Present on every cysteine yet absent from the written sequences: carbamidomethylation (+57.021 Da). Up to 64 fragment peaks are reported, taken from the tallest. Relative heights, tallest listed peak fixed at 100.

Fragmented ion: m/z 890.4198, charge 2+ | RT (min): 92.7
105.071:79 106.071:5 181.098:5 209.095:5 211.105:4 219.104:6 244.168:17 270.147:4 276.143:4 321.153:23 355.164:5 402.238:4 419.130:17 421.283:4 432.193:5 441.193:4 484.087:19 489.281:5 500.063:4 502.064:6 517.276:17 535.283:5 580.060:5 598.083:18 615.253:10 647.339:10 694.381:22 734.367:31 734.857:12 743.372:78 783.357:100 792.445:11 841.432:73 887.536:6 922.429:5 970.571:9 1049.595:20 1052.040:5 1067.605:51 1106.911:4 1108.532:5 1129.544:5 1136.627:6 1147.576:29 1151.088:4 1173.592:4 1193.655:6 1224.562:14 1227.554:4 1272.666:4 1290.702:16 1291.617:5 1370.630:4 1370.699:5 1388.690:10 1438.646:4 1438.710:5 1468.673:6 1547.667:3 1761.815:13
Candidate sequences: {"LT[Phospho]PPGS[Phospho]PPILSASGTPK": 0.90}
Theoretical neutral mass: 1778.8257 Da
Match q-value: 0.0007
Residues whose order the peaks leave open: L1-T2, G5-S6, P8-L10, S11-S13, G14-T15, P16-K17
Peak assignments:
105.071 79 none
106.071 5 none
181.098 5 none
209.095 5 none
211.105 4 none
219.104 6 none
244.168 17 y2
270.147 4 none
276.143 4 none
321.153 23 none
355.164 5 none
402.238 4 y4
419.130 17 none
421.283 4 PPIL internal
432.193 5 none
441.193 4 none
484.087 19 none
489.281 5 none
500.063 4 none
502.064 6 none
517.276 17 none
535.283 5 none
580.060 5 none
598.083 18 none
615.253 10 b6-H3PO4
647.339 10 y7
694.381 22 y15-H3PO4(2+)
734.367 31 y15-H2O(2+)
734.857 12 y15-NH3(2+)
743.372 78 y15(2+)
783.357 100 none
792.445 11 none
841.432 73 prec-H3PO4(2+)
887.536 6 none
922.429 5 b9-H3PO4
970.571 9 y10
1049.595 20 y11-H2O
1052.040 5 none
1067.605 51 y11
1106.911 4 none
1108.532 5 none
1129.544 5 none
1136.627 6 y12-H3PO4
1147.576 29 none
1151.088 4 none
1173.592 4 none
1193.655 6 y13-H3PO4
1224.562 14 none
1227.554 4 none
1272.666 4 none
1290.702 16 y14-H3PO4
1291.617 5 y13
1370.630 4 none
1370.699 5 y14-H2O
1388.690 10 y14
1438.646 4 none
1438.710 5 b15-H3PO4
1468.673 6 none
1547.667 3 none
1761.815 13 none

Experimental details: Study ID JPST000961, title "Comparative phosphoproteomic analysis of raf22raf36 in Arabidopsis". The material is from Arabidopsis thaliana. The study examines how the Raf-like kinases Raf36 and Raf22, which act downstream of SnRK2 kinases, shape abscisic acid (ABA) signalling in Arabidopsis. Phosphoproteomes of wild-type and raf22raf36-1 double mutant plants were compared to find proteins phosphorylated downstream of these kinases. Proteolysis: trypsin. These spectra were measured on TripleTOF 5600.